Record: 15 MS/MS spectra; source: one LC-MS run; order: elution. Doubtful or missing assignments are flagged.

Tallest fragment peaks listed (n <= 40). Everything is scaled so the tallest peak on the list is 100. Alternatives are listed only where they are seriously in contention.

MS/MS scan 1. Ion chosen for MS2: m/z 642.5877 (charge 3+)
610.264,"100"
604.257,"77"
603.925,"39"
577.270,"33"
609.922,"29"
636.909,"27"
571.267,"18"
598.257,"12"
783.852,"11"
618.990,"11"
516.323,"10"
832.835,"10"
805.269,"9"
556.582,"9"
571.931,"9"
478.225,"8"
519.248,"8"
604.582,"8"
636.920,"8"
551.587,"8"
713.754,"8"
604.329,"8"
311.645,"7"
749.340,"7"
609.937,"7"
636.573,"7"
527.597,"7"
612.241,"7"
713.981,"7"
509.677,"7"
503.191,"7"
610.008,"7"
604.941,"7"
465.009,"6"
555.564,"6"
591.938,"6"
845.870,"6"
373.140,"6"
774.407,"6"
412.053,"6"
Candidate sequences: {"C[+57.0215]TS[+79.9663]PRSS[+79.9663]DTEENVKR": "35%", "C[+57.0215]TS[+79.9663]PRS[+79.9663]SDTEENVKR": "25%", "C[+57.0215]TS[+79.9663]PRSSDT[+79.9663]EENVKR": "20%"}
The fragments leave the site open.
Ions assigned (best match):
610.264,"100" "?"
604.257,"77" "?"
603.925,"39" "?"
577.270,"33" "?"
609.922,"29" "p-H3PO4+++"
636.909,"27" "p-NH3+++"
571.267,"18" "?"
598.257,"12" "?"
783.852,"11" "y13-H3PO4++"
618.990,"11" "?"
516.323,"10" "y4"
832.835,"10" "y13++"
805.269,"9" "?"
556.582,"9" "?"
571.931,"9" "?"
478.225,"8" "?"
519.248,"8" "?"
604.582,"8" "?"
636.920,"8" "?"
551.587,"8" "?"
713.754,"8" "b12-H3PO4++"
604.329,"8" "?"
311.645,"7" "?"
749.340,"7" "y12++"
609.937,"7" "?"
636.573,"7" "p-H2O+++"
527.597,"7" "?"
612.241,"7" "?"
713.981,"7" "?"
509.677,"7" "?"
503.191,"7" "?"
610.008,"7" "?"
604.941,"7" "?"
465.009,"6" "?"
555.564,"6" "y13+++"
591.938,"6" "?"
845.870,"6" "?"
373.140,"6" "?"
774.407,"6" "y6"
412.053,"6" "?"

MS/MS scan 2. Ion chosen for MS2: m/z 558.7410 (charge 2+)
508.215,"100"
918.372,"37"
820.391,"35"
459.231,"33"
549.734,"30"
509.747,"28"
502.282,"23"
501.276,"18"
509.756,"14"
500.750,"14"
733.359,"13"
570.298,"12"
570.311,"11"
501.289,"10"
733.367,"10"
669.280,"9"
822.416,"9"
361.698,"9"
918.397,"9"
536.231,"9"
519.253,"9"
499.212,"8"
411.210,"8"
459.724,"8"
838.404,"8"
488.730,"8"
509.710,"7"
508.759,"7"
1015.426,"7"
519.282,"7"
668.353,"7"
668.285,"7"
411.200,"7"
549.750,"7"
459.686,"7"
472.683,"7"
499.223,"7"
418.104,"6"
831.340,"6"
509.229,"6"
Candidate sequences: {"TPSYS[+79.9663]PTQR": "98%"}
Matched intensity: 60%
Ions assigned:
508.215,"100" "y8++"
918.372,"37" "y7"
820.391,"35" "y7-H3PO4"
459.231,"33" "y8-H3PO4++"
549.734,"30" "p-H2O++"
509.747,"28" "p-H3PO4++"
502.282,"23" "?"
501.276,"18" "y4"
509.756,"14" "?"
500.750,"14" "?"
733.359,"13" "y6-H3PO4"
570.298,"12" "y5-H3PO4"
570.311,"11" "?"
501.289,"10" "?"
733.367,"10" "?"
669.280,"9" "?"
822.416,"9" "?"
361.698,"9" "?"
918.397,"9" "?"
536.231,"9" "?"
519.253,"9" "?"
499.212,"8" "y8-H2O++"
411.210,"8" "?"
459.724,"8" "?"
838.404,"8" "?"
488.730,"8" "?"
509.710,"7" "?"
508.759,"7" "?"
1015.426,"7" "y8"
519.282,"7" "?"
668.353,"7" "?"
668.285,"7" "y5"
411.200,"7" "?"
549.750,"7" "?"
459.686,"7" "y7++"
472.683,"7" "?"
499.223,"7" "?"
418.104,"6" "internal-SYS[+79.9663]"
831.340,"6" "y6"
509.229,"6" "?"

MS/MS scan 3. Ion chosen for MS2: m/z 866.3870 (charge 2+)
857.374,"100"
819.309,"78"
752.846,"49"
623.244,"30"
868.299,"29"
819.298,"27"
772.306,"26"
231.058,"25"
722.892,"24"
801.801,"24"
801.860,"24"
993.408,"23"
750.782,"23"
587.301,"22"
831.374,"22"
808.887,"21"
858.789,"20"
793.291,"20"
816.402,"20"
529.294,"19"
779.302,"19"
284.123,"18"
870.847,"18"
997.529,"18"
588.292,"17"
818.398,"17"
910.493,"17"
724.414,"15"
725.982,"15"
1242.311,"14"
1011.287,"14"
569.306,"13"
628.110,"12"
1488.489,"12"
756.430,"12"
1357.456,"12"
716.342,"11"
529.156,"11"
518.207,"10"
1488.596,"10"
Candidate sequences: {"ETGTEHS[+79.9663]PGVQPADVK": "45%", "ETGT[+79.9663]EHSPGVQPADVK": "30%", "ET[+79.9663]GTEHSPGVQPADVK": "10%"}
The fragments leave the site open.
Ions assigned (best match):
857.374,"100" "p-H2O++"
819.309,"78" "?"
752.846,"49" "?"
623.244,"30" "?"
868.299,"29" "?"
819.298,"27" "?"
772.306,"26" "?"
231.058,"25" "?"
722.892,"24" "?"
801.801,"24" "?"
801.860,"24" "y15++"
993.408,"23" "?"
750.782,"23" "?"
587.301,"22" "?"
831.374,"22" "?"
808.887,"21" "?"
858.789,"20" "?"
793.291,"20" "?"
816.402,"20" "?"
529.294,"19" "y5"
779.302,"19" "?"
284.123,"18" "?"
870.847,"18" "?"
997.529,"18" "?"
588.292,"17" "?"
818.398,"17" "?"
910.493,"17" "y9"
724.414,"15" "?"
725.982,"15" "?"
1242.311,"14" "?"
1011.287,"14" "?"
569.306,"13" "?"
628.110,"12" "?"
1488.489,"12" "?"
756.430,"12" "y7"
1357.456,"12" "?"
716.342,"11" "?"
529.156,"11" "?"
518.207,"10" "b5"
1488.596,"10" "?"

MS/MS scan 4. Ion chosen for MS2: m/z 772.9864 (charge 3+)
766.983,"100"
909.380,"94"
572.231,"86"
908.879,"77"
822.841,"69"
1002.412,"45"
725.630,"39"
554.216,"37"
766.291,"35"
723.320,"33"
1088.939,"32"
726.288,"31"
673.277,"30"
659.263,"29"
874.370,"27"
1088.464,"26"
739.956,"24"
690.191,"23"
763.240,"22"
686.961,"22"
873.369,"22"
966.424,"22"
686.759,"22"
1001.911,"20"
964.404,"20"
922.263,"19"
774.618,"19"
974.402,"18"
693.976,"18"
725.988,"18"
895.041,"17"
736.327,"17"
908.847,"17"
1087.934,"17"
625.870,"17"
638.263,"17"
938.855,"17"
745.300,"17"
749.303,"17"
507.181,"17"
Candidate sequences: {"AAGDGEATTPEERES[+79.9663]PTVS[+79.9663]PR": "75%", "AAGDGEATTPEERES[+79.9663]PT[+79.9663]VSPR": "10%"}
The fragments leave the site open.
Ions assigned (best match):
766.983,"100" "p-H2O+++"
909.380,"94" "y15++ isotope"
572.231,"86" "b7"
908.879,"77" "y15++"
822.841,"69" "y13++"
1002.412,"45" "y17++ isotope"
725.630,"39" "y19+++"
554.216,"37" "b7-H2O"
766.291,"35" "?"
723.320,"33" "y12-H3PO4++"
1088.939,"32" "?"
726.288,"31" "?"
673.277,"30" "b8"
659.263,"29" "y10++"
874.370,"27" "?"
1088.464,"26" "?"
739.956,"24" "?"
690.191,"23" "?"
763.240,"22" "?"
686.961,"22" "?"
873.369,"22" "y14++"
966.424,"22" "?"
686.759,"22" "?"
1001.911,"20" "y17++"
964.404,"20" "y16-H2O++"
922.263,"19" "?"
774.618,"19" "?"
974.402,"18" "b19-H3PO4++"
693.976,"18" "?"
725.988,"18" "?"
895.041,"17" "?"
736.327,"17" "?"
908.847,"17" "?"
1087.934,"17" "y19++"
625.870,"17" "?"
638.263,"17" "?"
938.855,"17" "?"
745.300,"17" "?"
749.303,"17" "y20+++"
507.181,"17" "?"

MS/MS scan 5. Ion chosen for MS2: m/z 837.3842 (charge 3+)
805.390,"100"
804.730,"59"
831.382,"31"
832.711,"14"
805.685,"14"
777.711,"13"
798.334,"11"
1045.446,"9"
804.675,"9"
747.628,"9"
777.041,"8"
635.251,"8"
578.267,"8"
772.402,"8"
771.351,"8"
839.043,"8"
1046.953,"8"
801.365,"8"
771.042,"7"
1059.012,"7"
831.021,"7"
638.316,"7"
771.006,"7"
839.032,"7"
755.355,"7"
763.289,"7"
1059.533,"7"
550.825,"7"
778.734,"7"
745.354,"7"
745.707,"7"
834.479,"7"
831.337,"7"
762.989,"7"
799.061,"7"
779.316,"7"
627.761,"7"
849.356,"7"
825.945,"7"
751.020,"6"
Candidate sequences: {"T[+79.9663]PDGNKS[+79.9663]PAPKPSDLRPGDVSSK": "35%", "TPDGNKS[+79.9663]PAPKPSDLRPGDVSS[+79.9663]K": "5%", "TPDGNKS[+79.9663]PAPKPSDLRPGDVS[+79.9663]SK": "5%"}
The fragments leave the site open.
Ions assigned (best match):
805.390,"100" "?"
804.730,"59" "p-H3PO4+++"
831.382,"31" "p-H2O+++"
832.711,"14" "?"
805.685,"14" "?"
777.711,"13" "?"
798.334,"11" "?"
1045.446,"9" "?"
804.675,"9" "?"
747.628,"9" "?"
777.041,"8" "y22+++"
635.251,"8" "?"
578.267,"8" "b11-H3PO4++"
772.402,"8" "?"
771.351,"8" "?"
839.043,"8" "?"
1046.953,"8" "?"
801.365,"8" "?"
771.042,"7" "?"
1059.012,"7" "y20++"
831.021,"7" "?"
638.316,"7" "?"
771.006,"7" "?"
839.032,"7" "?"
755.355,"7" "?"
763.289,"7" "?"
1059.533,"7" "?"
550.825,"7" "?"
778.734,"7" "?"
745.354,"7" "?"
745.707,"7" "?"
834.479,"7" "?"
831.337,"7" "?"
762.989,"7" "?"
799.061,"7" "?"
779.316,"7" "?"
627.761,"7" "?"
849.356,"7" "?"
825.945,"7" "y16++"
751.020,"6" "?"

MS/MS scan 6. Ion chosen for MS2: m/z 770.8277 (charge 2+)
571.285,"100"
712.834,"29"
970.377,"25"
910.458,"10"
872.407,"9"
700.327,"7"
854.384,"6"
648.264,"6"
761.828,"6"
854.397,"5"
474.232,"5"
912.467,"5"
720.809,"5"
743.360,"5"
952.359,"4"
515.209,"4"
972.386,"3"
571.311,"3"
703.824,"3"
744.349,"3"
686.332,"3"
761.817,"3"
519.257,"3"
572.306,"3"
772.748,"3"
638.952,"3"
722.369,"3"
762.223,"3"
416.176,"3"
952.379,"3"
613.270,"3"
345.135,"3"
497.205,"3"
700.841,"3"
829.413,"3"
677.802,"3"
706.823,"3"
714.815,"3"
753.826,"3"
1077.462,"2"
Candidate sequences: {"TSSSTS[+79.9663]PLEPPSDR": "85%"}
Matched intensity: 59%
Ions assigned:
571.285,"100" "y5"
712.834,"29" "?"
970.377,"25" "b9"
910.458,"10" "y8"
872.407,"9" "b9-H3PO4"
700.327,"7" "y6"
854.384,"6" "?"
648.264,"6" "?"
761.828,"6" "p-H2O++"
854.397,"5" "?"
474.232,"5" "y4"
912.467,"5" "?"
720.809,"5" "?"
743.360,"5" "b8-H3PO4"
952.359,"4" "b9-H2O"
515.209,"4" "?"
972.386,"3" "?"
571.311,"3" "?"
703.824,"3" "?"
744.349,"3" "?"
686.332,"3" "?"
761.817,"3" "?"
519.257,"3" "?"
572.306,"3" "?"
772.748,"3" "?"
638.952,"3" "?"
722.369,"3" "?"
762.223,"3" "?"
416.176,"3" "?"
952.379,"3" "?"
613.270,"3" "?"
345.135,"3" "?"
497.205,"3" "?"
700.841,"3" "?"
829.413,"3" "?"
677.802,"3" "?"
706.823,"3" "?"
714.815,"3" "?"
753.826,"3" "?"
1077.462,"2" "y9"

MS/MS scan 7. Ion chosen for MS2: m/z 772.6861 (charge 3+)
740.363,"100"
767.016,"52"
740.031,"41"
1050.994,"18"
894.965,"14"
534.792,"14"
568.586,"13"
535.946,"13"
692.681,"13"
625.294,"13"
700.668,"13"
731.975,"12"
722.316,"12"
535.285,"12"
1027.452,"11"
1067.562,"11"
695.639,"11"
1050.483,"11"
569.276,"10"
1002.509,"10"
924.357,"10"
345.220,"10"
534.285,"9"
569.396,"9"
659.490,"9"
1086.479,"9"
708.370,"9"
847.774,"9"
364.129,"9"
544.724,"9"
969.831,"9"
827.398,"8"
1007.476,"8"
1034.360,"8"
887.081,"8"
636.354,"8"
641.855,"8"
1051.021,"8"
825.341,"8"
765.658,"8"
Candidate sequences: {"SESGS[+79.9663]PSAGGHSKPPHS[+79.9663]PLVLK": "40%", "SES[+79.9663]GSPSAGGHSKPPHS[+79.9663]PLVLK": "10%", "S[+79.9663]ESGSPSAGGHSKPPHS[+79.9663]PLVLK": "5%"}
The fragments leave the site open.
Ions assigned (best match):
740.363,"100" "p-H3PO4+++ isotope"
767.016,"52" "p-NH3+++"
740.031,"41" "p-H3PO4+++"
1050.994,"18" "y20++ isotope"
894.965,"14" "y17++"
534.792,"14" "?"
568.586,"13" "?"
535.946,"13" "?"
692.681,"13" "?"
625.294,"13" "?"
700.668,"13" "?"
731.975,"12" "?"
722.316,"12" "?"
535.285,"12" "?"
1027.452,"11" "?"
1067.562,"11" "y9"
695.639,"11" "?"
1050.483,"11" "y20++"
569.276,"10" "?"
1002.509,"10" "?"
924.357,"10" "?"
345.220,"10" "?"
534.285,"9" "y9++"
569.396,"9" "y5"
659.490,"9" "?"
1086.479,"9" "?"
708.370,"9" "?"
847.774,"9" "?"
364.129,"9" "?"
544.724,"9" "?"
969.831,"9" "?"
827.398,"8" "?"
1007.476,"8" "?"
1034.360,"8" "b11"
887.081,"8" "?"
636.354,"8" "?"
641.855,"8" "y11++"
1051.021,"8" "?"
825.341,"8" "b17-H3PO4++"
765.658,"8" "?"

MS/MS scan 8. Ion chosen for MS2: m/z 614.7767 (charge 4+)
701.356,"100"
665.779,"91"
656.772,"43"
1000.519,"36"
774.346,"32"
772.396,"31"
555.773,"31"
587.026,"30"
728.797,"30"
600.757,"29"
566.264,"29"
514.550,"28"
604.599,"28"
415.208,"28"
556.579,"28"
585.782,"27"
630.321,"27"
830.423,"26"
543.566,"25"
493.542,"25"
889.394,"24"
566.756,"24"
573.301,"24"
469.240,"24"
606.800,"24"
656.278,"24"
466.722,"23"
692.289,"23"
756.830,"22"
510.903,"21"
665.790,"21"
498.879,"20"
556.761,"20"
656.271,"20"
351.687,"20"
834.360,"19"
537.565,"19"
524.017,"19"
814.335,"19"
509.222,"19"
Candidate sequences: {"S[+79.9663]HTSEGAHLDITPNSGAAGNSAGPK": "75%", "SHTS[+79.9663]EGAHLDITPNSGAAGNSAGPK": "10%"}
The fragments leave the site open.
Ions assigned (best match):
701.356,"100" "y8"
665.779,"91" "?"
656.772,"43" "?"
1000.519,"36" "?"
774.346,"32" "?"
772.396,"31" "y9"
555.773,"31" "y13-NH3++"
587.026,"30" "?"
728.797,"30" "?"
600.757,"29" "?"
566.264,"29" "?"
514.550,"28" "?"
604.599,"28" "?"
415.208,"28" "y10++"
556.579,"28" "?"
585.782,"27" "?"
630.321,"27" "y7"
830.423,"26" "?"
543.566,"25" "?"
493.542,"25" "?"
889.394,"24" "?"
566.756,"24" "?"
573.301,"24" "y6"
469.240,"24" "?"
606.800,"24" "?"
656.278,"24" "?"
466.722,"23" "?"
692.289,"23" "?"
756.830,"22" "?"
510.903,"21" "?"
665.790,"21" "?"
498.879,"20" "?"
556.761,"20" "?"
656.271,"20" "b12-H2O++"
351.687,"20" "?"
834.360,"19" "?"
537.565,"19" "?"
524.017,"19" "?"
814.335,"19" "b15++"
509.222,"19" "b10-H3PO4++"

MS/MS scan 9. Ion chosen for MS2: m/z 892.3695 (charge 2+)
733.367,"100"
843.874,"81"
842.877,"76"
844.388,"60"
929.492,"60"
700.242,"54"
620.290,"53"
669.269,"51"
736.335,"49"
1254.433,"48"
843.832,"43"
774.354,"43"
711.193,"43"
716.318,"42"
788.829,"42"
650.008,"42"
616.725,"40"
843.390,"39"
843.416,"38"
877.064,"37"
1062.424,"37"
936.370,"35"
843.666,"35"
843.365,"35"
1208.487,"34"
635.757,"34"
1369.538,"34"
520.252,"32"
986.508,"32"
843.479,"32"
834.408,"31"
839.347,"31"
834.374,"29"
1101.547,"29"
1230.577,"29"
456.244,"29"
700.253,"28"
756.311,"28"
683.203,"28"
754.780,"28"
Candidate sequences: {"S[+79.9663]AGEEEDGPVLTDEQK": "90%"}
Matched intensity: 30%
Ions assigned:
733.367,"100" "y6"
843.874,"81" "?"
842.877,"76" "?"
844.388,"60" "?"
929.492,"60" "y8"
700.242,"54" "b7-H3PO4"
620.290,"53" "y5"
669.269,"51" "?"
736.335,"49" "y13-NH3++"
1254.433,"48" "?"
843.832,"43" "?"
774.354,"43" "?"
711.193,"43" "?"
716.318,"42" "?"
788.829,"42" "?"
650.008,"42" "?"
616.725,"40" "?"
843.390,"39" "p-H3PO4++"
843.416,"38" "?"
877.064,"37" "?"
1062.424,"37" "?"
936.370,"35" "?"
843.666,"35" "?"
843.365,"35" "?"
1208.487,"34" "?"
635.757,"34" "?"
1369.538,"34" "?"
520.252,"32" "?"
986.508,"32" "y9"
843.479,"32" "?"
834.408,"31" "?"
839.347,"31" "?"
834.374,"29" "?"
1101.547,"29" "y10"
1230.577,"29" "y11"
456.244,"29" "y8-H2O++"
700.253,"28" "?"
756.311,"28" "?"
683.203,"28" "b6"
754.780,"28" "?"

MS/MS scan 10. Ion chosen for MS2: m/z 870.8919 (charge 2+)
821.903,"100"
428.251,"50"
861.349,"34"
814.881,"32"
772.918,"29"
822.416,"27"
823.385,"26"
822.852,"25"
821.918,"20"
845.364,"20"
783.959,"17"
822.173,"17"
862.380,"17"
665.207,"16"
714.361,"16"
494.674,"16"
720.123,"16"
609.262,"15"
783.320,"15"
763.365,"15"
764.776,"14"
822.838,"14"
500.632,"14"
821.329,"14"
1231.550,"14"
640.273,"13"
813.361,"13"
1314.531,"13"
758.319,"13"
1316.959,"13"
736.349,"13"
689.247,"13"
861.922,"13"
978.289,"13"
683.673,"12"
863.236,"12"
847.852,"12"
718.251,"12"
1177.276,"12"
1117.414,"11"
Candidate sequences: {"S[+79.9663]QSRSNS[+79.9663]PLPVPPSK": "20%", "SQS[+79.9663]RSNS[+79.9663]PLPVPPSK": "15%", "SQSRS[+79.9663]NS[+79.9663]PLPVPPSK": "15%"}
The fragments leave the site open.
Ions assigned (best match):
821.903,"100" "p-H3PO4++"
428.251,"50" "y4"
861.349,"34" "?"
814.881,"32" "?"
772.918,"29" "?"
822.416,"27" "?"
823.385,"26" "?"
822.852,"25" "?"
821.918,"20" "?"
845.364,"20" "?"
783.959,"17" "?"
822.173,"17" "?"
862.380,"17" "p-NH3++"
665.207,"16" "?"
714.361,"16" "y13-H2O++"
494.674,"16" "?"
720.123,"16" "?"
609.262,"15" "?"
783.320,"15" "?"
763.365,"15" "?"
764.776,"14" "?"
822.838,"14" "?"
500.632,"14" "?"
821.329,"14" "?"
1231.550,"14" "?"
640.273,"13" "?"
813.361,"13" "?"
1314.531,"13" "?"
758.319,"13" "?"
1316.959,"13" "?"
736.349,"13" "?"
689.247,"13" "?"
861.922,"13" "?"
978.289,"13" "?"
683.673,"12" "?"
863.236,"12" "?"
847.852,"12" "?"
718.251,"12" "?"
1177.276,"12" "?"
1117.414,"11" "b9"

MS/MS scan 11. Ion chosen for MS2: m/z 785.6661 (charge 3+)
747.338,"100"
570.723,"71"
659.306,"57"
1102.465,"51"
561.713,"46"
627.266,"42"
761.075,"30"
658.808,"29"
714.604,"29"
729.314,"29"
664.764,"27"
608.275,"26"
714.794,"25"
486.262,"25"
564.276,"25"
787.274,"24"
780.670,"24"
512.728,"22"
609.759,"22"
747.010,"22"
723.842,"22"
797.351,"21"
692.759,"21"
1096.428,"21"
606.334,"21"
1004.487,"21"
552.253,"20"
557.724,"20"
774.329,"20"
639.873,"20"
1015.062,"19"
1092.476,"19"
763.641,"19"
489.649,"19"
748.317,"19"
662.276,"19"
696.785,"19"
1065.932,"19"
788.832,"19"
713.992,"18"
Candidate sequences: {"TAANKS[+79.9663]PC[+57.0215]ETISS[+79.9663]PSSTLESK": "15%", "TAANKS[+79.9663]PC[+57.0215]ETISSPS[+79.9663]STLESK": "15%", "TAANKS[+79.9663]PC[+57.0215]ETISSPSSTLES[+79.9663]K": "10%", "TAANKS[+79.9663]PC[+57.0215]ETISSPSS[+79.9663]TLESK": "5%"}
The fragments leave the site open.
Ions assigned (best match):
747.338,"100" "?"
570.723,"71" "b10++"
659.306,"57" "?"
1102.465,"51" "y10"
561.713,"46" "b10-H2O++"
627.266,"42" "b11++"
761.075,"30" "?"
658.808,"29" "y12++"
714.604,"29" "?"
729.314,"29" "?"
664.764,"27" "?"
608.275,"26" "y11++"
714.794,"25" "?"
486.262,"25" "b5"
564.276,"25" "?"
787.274,"24" "?"
780.670,"24" "?"
512.728,"22" "?"
609.759,"22" "?"
747.010,"22" "?"
723.842,"22" "?"
797.351,"21" "?"
692.759,"21" "?"
1096.428,"21" "b20-NH3++"
606.334,"21" "?"
1004.487,"21" "y10-H3PO4"
552.253,"20" "?"
557.724,"20" "?"
774.329,"20" "?"
639.873,"20" "?"
1015.062,"19" "?"
1092.476,"19" "?"
763.641,"19" "?"
489.649,"19" "?"
748.317,"19" "?"
662.276,"19" "b12-NH3++"
696.785,"19" "?"
1065.932,"19" "?"
788.832,"19" "?"
713.992,"18" "?"

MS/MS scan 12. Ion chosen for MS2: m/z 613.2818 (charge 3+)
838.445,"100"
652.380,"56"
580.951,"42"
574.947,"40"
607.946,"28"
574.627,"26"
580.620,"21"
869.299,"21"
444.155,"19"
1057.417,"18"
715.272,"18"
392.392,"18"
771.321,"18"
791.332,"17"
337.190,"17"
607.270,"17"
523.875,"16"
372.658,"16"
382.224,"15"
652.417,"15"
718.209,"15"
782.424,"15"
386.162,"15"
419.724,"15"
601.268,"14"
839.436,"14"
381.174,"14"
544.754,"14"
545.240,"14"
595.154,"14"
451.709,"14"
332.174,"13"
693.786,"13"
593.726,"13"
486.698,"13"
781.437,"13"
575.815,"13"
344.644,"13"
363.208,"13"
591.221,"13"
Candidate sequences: {"TRS[+79.9663]PS[+79.9663]PTLGESLAPHK": "70%", "T[+79.9663]RSPS[+79.9663]PTLGESLAPHK": "10%", "T[+79.9663]RS[+79.9663]PSPTLGESLAPHK": "5%"}
The fragments leave the site open.
Ions assigned (best match):
838.445,"100" "y8"
652.380,"56" "y6"
580.951,"42" "p-H3PO4+++ isotope"
574.947,"40" "?"
607.946,"28" "?"
574.627,"26" "?"
580.620,"21" "p-H3PO4+++"
869.299,"21" "b7-H2O"
444.155,"19" "b7++"
1057.417,"18" "b9"
715.272,"18" "?"
392.392,"18" "?"
771.321,"18" "?"
791.332,"17" "?"
337.190,"17" "?"
607.270,"17" "p-H2O+++"
523.875,"16" "?"
372.658,"16" "?"
382.224,"15" "?"
652.417,"15" "?"
718.209,"15" "?"
782.424,"15" "?"
386.162,"15" "?"
419.724,"15" "y8++"
601.268,"14" "?"
839.436,"14" "?"
381.174,"14" "?"
544.754,"14" "?"
545.240,"14" "?"
595.154,"14" "?"
451.709,"14" "b8-H3PO4++"
332.174,"13" "?"
693.786,"13" "b12++"
593.726,"13" "b10++"
486.698,"13" "?"
781.437,"13" "?"
575.815,"13" "?"
344.644,"13" "b6-H3PO4++"
363.208,"13" "?"
591.221,"13" "b5-H3PO4"

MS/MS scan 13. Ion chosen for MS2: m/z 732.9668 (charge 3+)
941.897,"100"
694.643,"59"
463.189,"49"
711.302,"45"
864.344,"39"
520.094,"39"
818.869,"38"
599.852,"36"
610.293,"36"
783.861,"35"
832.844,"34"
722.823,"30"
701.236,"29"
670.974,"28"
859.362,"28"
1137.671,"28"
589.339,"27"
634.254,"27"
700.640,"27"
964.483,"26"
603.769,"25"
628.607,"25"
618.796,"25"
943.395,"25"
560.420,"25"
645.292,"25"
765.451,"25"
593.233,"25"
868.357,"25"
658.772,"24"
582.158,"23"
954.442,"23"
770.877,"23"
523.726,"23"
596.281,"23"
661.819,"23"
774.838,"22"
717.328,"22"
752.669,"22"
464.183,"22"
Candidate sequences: {"ADEFADQS[+79.9663]PGNLS[+79.9663]SSSLRR": "10%", "ADEFADQS[+79.9663]PGNLSSSS[+79.9663]LRR": "10%", "ADEFADQS[+79.9663]PGNLSSS[+79.9663]SLRR": "10%", "ADEFADQS[+79.9663]PGNLSS[+79.9663]SSLRR": "10%"}
The fragments leave the site open.
Ions assigned (best match):
941.897,"100" "?"
694.643,"59" "?"
463.189,"49" "b4"
711.302,"45" "?"
864.344,"39" "?"
520.094,"39" "?"
818.869,"38" "y15-H3PO4++"
599.852,"36" "?"
610.293,"36" "?"
783.861,"35" "?"
832.844,"34" "?"
722.823,"30" "?"
701.236,"29" "?"
670.974,"28" "?"
859.362,"28" "y15-NH3++"
1137.671,"28" "?"
589.339,"27" "?"
634.254,"27" "?"
700.640,"27" "?"
964.483,"26" "?"
603.769,"25" "?"
628.607,"25" "?"
618.796,"25" "y11-NH3++"
943.395,"25" "b9-H3PO4"
560.420,"25" "?"
645.292,"25" "?"
765.451,"25" "?"
593.233,"25" "?"
868.357,"25" "?"
658.772,"24" "?"
582.158,"23" "?"
954.442,"23" "?"
770.877,"23" "?"
523.726,"23" "?"
596.281,"23" "?"
661.819,"23" "y12-H3PO4++"
774.838,"22" "y13++"
717.328,"22" "?"
752.669,"22" "?"
464.183,"22" "?"

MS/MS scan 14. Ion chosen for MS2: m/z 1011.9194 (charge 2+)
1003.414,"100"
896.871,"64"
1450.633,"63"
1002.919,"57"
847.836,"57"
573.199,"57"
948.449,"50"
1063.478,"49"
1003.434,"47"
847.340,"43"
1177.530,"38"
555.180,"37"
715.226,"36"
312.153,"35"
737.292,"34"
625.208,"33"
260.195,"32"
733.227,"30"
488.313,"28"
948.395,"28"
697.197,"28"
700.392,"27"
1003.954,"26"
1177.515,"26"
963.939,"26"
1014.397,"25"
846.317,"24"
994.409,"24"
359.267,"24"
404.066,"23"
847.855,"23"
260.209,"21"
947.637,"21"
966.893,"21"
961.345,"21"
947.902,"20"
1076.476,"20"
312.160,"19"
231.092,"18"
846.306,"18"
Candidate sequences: {"ETVY[+79.9663]C[+57.0215]LNDDDETEVLK": "99%"}
Matched intensity: 62%
Ions assigned:
1003.414,"100" "p-NH3++"
896.871,"64" "y14++"
1450.633,"63" "y12"
1002.919,"57" "p-H2O++"
847.836,"57" "y13++ isotope"
573.199,"57" "b4"
948.449,"50" "y8"
1063.478,"49" "y9"
1003.434,"47" "?"
847.340,"43" "y13++"
1177.530,"38" "?"
555.180,"37" "b4-H2O"
715.226,"36" "b5-H2O"
312.153,"35" "b3-H2O"
737.292,"34" "?"
625.208,"33" "?"
260.195,"32" "y2"
733.227,"30" "b5"
488.313,"28" "y4"
948.395,"28" "?"
697.197,"28" "?"
700.392,"27" "y6-H2O"
1003.954,"26" "?"
1177.515,"26" "y10"
963.939,"26" "?"
1014.397,"25" "?"
846.317,"24" "?"
994.409,"24" "?"
359.267,"24" "y3"
404.066,"23" "internal-Y[+79.9663]C[+57.0215]"
847.855,"23" "?"
260.209,"21" "?"
947.637,"21" "?"
966.893,"21" "?"
961.345,"21" "?"
947.902,"20" "?"
1076.476,"20" "?"
312.160,"19" "?"
231.092,"18" "?"
846.306,"18" "b6"

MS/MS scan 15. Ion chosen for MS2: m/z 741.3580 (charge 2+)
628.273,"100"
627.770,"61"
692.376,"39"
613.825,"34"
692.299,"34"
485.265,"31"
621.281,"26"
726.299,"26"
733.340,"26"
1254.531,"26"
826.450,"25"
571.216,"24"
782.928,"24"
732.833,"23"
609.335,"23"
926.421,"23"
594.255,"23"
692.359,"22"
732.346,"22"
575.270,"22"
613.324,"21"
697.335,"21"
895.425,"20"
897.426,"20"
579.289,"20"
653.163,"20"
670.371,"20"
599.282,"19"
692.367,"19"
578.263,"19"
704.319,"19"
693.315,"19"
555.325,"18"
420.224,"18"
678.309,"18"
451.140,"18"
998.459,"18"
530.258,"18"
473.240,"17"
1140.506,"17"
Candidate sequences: {"KVPDFLGS[+79.9663]PGAEGK": "75%"}
Ions assigned:
628.273,"100" "?"
627.770,"61" "y12++"
692.376,"39" "?"
613.825,"34" "?"
692.299,"34" "?"
485.265,"31" "?"
621.281,"26" "?"
726.299,"26" "?"
733.340,"26" "p-NH3++ isotope"
1254.531,"26" "y12"
826.450,"25" "b8-H3PO4"
571.216,"24" "?"
782.928,"24" "?"
732.833,"23" "p-NH3++"
609.335,"23" "?"
926.421,"23" "?"
594.255,"23" "?"
692.359,"22" "?"
732.346,"22" "p-H2O++"
575.270,"22" "b11++"
613.324,"21" "?"
697.335,"21" "?"
895.425,"20" "?"
897.426,"20" "?"
579.289,"20" "?"
653.163,"20" "?"
670.371,"20" "?"
599.282,"19" "?"
692.367,"19" "p-H3PO4++"
578.263,"19" "?"
704.319,"19" "?"
693.315,"19" "?"
555.325,"18" "?"
420.224,"18" "?"
678.309,"18" "?"
451.140,"18" "?"
998.459,"18" "?"
530.258,"18" "y11-H3PO4++"
473.240,"17" "internal-PDFL"
1140.506,"17" "?"

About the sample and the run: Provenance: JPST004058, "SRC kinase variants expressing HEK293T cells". Source organism: Homo sapiens. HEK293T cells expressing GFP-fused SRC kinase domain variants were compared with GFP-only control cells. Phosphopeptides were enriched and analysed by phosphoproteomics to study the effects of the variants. Lysate digested with EasyPep Mini kit; phosphopeptides enriched with High-Select TiO2 kit; LC-MS/MS. Sample details: strain: HEK293T; material: cell lysate; extract: TiO2 phosphopeptide enrichment. Proteolysis: trypsin.